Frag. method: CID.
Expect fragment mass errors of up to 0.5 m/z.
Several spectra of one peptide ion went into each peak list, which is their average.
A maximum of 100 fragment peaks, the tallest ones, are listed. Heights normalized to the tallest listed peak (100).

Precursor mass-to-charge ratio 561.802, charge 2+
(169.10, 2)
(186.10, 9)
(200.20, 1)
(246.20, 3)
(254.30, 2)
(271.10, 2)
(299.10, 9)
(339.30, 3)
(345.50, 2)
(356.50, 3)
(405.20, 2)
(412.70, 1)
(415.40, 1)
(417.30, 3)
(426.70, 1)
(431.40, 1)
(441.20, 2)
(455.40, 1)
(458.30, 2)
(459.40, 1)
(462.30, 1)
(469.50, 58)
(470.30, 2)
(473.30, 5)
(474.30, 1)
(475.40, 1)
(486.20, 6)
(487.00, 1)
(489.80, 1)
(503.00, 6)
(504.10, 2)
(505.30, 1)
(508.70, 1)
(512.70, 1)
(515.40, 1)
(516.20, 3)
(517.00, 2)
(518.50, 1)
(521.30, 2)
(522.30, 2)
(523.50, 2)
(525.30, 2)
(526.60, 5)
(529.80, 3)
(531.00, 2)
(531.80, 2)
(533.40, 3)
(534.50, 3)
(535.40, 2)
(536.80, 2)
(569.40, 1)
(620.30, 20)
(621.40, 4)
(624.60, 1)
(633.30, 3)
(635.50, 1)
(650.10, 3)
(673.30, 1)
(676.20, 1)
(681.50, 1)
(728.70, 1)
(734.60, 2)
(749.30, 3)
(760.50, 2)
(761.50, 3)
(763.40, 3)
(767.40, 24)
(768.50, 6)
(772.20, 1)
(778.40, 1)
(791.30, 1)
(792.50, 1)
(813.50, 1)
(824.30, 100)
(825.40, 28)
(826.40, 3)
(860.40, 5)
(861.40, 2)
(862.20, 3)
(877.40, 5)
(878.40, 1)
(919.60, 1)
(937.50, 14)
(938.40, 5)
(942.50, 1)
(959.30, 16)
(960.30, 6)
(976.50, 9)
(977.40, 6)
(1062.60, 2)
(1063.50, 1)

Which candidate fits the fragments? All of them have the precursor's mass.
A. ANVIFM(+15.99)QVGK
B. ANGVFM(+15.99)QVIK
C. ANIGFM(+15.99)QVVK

Answer C: ANIGFM(+15.99)QVVK.

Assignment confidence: 0.99
Annotated peaks: 824.30 = y7, 469.50 = y8^2, 825.40 = y7 M+1, 767.40 = y6, 620.30 = y5, 959.30 = b9-17, 937.50 = y8, 186.10 = b2, 299.10 = b3, 976.50 = b9, 486.20 = b5-17, 977.40 = b9 M+1, 960.30 = b9-17 M+1, 768.50 = y6 M+1, 473.30 = y4, 938.40 = y8 M+1, 860.40 = b8-17, 877.40 = b8, 621.40 = y5 M+1, 246.20 = y2, 339.30 = b4-17, 633.30 = b6-17, 271.10 = a3, 861.40 = b8-17 M+1, 474.30 = y4 M+1, 878.40 = b8 M+1